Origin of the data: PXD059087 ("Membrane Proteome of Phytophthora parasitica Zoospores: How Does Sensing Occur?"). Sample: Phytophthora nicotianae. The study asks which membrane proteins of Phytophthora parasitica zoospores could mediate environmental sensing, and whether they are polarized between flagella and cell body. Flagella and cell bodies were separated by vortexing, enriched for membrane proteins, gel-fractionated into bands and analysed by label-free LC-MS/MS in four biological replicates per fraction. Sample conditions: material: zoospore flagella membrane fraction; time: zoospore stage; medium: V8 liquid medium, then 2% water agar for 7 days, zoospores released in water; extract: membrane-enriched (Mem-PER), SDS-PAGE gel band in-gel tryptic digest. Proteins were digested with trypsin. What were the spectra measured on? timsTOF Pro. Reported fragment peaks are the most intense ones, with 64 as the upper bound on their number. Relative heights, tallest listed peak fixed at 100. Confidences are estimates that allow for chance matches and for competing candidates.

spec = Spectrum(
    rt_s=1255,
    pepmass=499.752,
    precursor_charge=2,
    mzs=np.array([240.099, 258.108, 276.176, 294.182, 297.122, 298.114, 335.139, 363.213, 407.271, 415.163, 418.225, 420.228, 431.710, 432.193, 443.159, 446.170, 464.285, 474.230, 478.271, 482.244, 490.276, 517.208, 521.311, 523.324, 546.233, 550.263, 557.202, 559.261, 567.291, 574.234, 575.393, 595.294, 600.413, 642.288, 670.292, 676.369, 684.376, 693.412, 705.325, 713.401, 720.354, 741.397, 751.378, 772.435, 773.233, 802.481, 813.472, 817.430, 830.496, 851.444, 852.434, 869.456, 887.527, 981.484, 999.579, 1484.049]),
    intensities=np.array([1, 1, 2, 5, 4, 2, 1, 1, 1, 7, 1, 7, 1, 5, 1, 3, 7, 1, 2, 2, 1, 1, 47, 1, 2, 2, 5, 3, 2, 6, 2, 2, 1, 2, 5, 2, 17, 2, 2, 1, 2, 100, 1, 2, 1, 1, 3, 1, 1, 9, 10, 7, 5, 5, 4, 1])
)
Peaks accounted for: 294.18 is y2 +FK, 407.27 is y3 +L, 464.29 is y4 +G, 521.31 is y5 +G, 684.38 is y6 +Y, 741.40 is y7 +G, 869.46 is y8 +Q, 258.11 is b2 +EQ, 705.33 is b7, 852.43 is y8-NH3, 240.10 is b2-H2O, 297.12 is b3-H2O, 517.21 is b5-H2O, 574.23 is b6-H2O, 335.14 is internal GYGG
Sequence: EQGYGGLFK
Estimated probability: 99%
Competing matches: nothing close
Mods: none
Theoretical neutral mass: 997.4869 Da
Share of listed intensity explained: 67%
Backbone bonds with an ion: 7 of 8
Protein match: Mitochondrial DNA replication protein YHM2 (AM587_10017517, W2LNE2)
Location: 249-257